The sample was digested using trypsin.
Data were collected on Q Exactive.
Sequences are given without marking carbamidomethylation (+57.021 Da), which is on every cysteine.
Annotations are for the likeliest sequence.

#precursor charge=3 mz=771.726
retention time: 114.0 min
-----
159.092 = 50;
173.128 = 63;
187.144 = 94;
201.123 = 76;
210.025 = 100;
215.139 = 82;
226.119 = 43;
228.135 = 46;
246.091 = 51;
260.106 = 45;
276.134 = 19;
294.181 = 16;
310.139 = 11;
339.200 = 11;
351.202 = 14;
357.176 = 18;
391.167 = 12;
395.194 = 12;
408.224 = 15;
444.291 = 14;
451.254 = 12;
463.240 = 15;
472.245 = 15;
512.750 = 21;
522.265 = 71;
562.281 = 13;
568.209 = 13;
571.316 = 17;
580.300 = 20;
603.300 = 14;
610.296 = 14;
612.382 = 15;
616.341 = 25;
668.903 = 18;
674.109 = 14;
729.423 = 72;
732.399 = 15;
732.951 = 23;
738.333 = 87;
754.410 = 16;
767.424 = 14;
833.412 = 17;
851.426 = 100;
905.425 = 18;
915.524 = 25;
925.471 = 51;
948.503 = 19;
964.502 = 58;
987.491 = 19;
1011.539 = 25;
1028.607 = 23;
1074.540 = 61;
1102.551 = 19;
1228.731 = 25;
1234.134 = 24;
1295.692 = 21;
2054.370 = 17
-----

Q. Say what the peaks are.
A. 294.18 is y2 +FK | 351.20 is y3 +G | 408.22 is y4 +G | 522.27 is y5 +N | 738.33 is y7 +TD | 851.43 is y8 +L | 964.50 is y9 +I | 215.14 is b2 +TL | 472.25 is b9++ | 1074.54 is b10 +M | 310.14 is y6-H2O++ | 833.41 is y8-H2O | 925.47 is b9-H2O | 463.24 is b9-H2O++ | 187.14 is a2

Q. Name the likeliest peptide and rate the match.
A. TLMKPAEATMFQILTDNGGFK (firm, 99%)

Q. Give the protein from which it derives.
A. Periostin isoform X1 (LOC106612876, A0A1S3T049), residues 494 to 514.